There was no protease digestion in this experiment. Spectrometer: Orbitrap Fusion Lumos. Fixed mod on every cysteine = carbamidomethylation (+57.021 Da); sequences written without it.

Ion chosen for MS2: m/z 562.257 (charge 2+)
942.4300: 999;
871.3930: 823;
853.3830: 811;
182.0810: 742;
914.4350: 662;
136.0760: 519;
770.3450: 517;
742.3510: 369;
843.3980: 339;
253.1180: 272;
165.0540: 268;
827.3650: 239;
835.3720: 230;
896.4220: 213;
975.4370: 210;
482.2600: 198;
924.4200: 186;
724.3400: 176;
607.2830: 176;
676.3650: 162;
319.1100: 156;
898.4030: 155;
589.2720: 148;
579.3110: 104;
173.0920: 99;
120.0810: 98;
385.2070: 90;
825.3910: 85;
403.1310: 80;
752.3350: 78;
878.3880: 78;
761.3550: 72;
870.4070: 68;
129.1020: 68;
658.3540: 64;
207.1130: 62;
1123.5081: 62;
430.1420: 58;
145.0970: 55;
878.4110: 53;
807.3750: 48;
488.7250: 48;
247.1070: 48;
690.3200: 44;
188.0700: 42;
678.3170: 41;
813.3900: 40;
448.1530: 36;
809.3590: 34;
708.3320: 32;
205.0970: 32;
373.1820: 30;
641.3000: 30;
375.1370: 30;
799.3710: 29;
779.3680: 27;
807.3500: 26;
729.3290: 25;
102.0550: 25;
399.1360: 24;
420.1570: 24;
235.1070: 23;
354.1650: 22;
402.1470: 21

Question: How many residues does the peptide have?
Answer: It has 9 residues.

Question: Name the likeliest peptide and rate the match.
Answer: ESRSFYTAY - confident, 99%

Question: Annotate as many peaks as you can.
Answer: 182.0810 -> y1 +Y; 253.1180 -> y2 +A; 354.1650 -> y3 +T; 373.1820 -> b3 +ESR; 607.2830 -> b5 +SF; 770.3450 -> b6 +Y; 871.3930 -> b7 +T; 942.4300 -> b8 +A; 235.1070 -> y2-H2O; 488.7250 -> y8-H2O^2; 589.2720 -> b5-H2O; 752.3350 -> b6-H2O; 853.3830 -> b7-H2O; 924.4200 -> b8-H2O; 102.0550 -> a1; 742.3510 -> a6; 843.3980 -> a7; 914.4350 -> a8; 1123.5081 -> precursor; 145.0970 -> internal-TA-CO; 173.0920 -> internal-TA; 120.0810 -> Imm-F; 136.0760 -> Imm-Y

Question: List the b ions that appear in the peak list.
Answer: b3, b5, b6, b7 and b8.

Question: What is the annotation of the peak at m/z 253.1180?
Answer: The identity of the m/z 253.1180 peak is y2: the last 2 residues (AY), charge 1+.